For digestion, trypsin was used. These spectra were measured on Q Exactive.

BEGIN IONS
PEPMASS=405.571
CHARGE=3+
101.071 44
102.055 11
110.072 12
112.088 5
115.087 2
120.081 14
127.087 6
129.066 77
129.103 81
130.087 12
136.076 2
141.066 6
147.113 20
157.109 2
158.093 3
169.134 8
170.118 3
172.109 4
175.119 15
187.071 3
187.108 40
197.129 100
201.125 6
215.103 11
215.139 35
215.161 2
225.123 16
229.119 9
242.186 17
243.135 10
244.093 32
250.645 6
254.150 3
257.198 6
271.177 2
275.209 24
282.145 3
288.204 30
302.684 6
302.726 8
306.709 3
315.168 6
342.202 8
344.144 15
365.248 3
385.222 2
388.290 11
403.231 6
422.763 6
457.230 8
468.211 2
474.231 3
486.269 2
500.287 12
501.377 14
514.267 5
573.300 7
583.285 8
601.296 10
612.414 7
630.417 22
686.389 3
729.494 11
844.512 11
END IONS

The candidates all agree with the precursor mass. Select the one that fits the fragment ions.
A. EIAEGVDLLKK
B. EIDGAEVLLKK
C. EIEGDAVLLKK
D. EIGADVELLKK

D fits best.

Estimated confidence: 99%
Ion assignments:
m/z 147.11: y1+
m/z 275.21: y2+
m/z 388.29: y3+
m/z 501.38: y4+
m/z 630.42: y5+
m/z 729.49: y6+
m/z 365.25: y6++
m/z 844.51: y7+
m/z 422.76: y7++
m/z 243.14: b2+
m/z 129.10: y1-H2O+
m/z 130.09: y1-NH3+
m/z 257.20: y2-H2O+
m/z 612.41: y5-H2O+
m/z 306.71: y5-H2O++
m/z 225.12: b2-H2O+
m/z 282.15: b3-H2O+
m/z 468.21: b5-H2O+
m/z 102.06: a1+
m/z 215.14: a2+
m/z 244.09: int GAD
m/z 342.20: int VEL
m/z 344.14: int DVE
m/z 457.23: int DVEL